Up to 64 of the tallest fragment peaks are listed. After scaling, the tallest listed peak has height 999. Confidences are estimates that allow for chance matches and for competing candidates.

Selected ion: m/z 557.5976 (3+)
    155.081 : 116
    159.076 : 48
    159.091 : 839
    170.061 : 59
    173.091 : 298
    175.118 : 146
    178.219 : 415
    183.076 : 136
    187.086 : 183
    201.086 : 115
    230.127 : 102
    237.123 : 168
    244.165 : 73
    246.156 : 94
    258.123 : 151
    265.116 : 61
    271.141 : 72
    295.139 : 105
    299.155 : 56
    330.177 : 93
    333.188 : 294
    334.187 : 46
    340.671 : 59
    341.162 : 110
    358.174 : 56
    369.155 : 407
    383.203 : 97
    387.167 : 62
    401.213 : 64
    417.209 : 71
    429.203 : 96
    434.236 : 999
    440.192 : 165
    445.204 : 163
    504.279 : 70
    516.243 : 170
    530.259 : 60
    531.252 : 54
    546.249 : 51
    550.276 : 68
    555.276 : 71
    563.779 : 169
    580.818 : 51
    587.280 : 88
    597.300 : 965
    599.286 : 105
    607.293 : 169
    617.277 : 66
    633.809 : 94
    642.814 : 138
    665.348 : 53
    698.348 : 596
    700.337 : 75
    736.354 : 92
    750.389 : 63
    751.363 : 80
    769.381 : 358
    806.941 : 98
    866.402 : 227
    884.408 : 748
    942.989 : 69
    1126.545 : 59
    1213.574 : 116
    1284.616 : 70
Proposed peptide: EAWASK(+114.04)DATYTSAR (high, 99%)
Mods: a diglycine remnant of ubiquitin on K6; Formula: C71H107N21O26; Theoretical neutral mass: 1669.7696 Da; Mass error: +0.8 ppm; Matched intensity: 79%; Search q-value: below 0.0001; Species: Homo sapiens; Order taken from the database: E1-A2
Explained peaks: y4 at 434.236; y5 at 597.300; immonium W at 159.091; y8 at 884.408; y6 at 698.348; b3-H2O at 369.155; y7 at 769.381; a2 at 173.091; y3 at 333.188; y8-H2O at 866.402; ASK(+114.04)D internal at 516.243; y9++ at 563.779; y10++ at 607.293; TY-CO internal at 237.123; b4-H2O at 440.192; SK(+114.04)D internal at 445.204; AW internal at 258.123; y1 at 175.118; y11++ at 642.814; b2-H2O at 183.076; y10 at 1213.574; b2 at 201.086; y6-NH3++ at 341.162; AW-CO internal at 230.127; ASK(+114.04)-H2O internal at 383.203; y2 at 246.156; y11-H2O++ at 633.809; SK(+114.04) internal at 330.177; y4-NH3 at 417.209; y11 at 1284.616; ASK(+114.04) internal at 401.213; b3 at 387.167; TY internal at 265.116; K(+114.04)DAT internal at 530.259; y6-H2O++ at 340.671; y9 at 1126.545; y5++ at 299.155; K(+114.04)D internal at 358.174; AS internal at 159.076

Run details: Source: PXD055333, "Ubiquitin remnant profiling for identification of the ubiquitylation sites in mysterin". The sample was obtained from Homo sapiens. HEK293T lysates trypsin-digested; K-ε-GG ubiquitin remnant peptides enriched (PTMScan kit); EASY-nLC 1200 C18 120-min gradient; Orbitrap Fusion Lumos DDA, HCD 30%. Conditions of this sample: strain: HEK293T; material: cells; genotype: mysterin ATPase mutant (K2426A/K2775A) overexpression; extract: K-ε-GG ubiquitin remnant peptide enrichment. The protease here was trypsin. MS/MS on Orbitrap Fusion Lumos, fragmentation by HCD.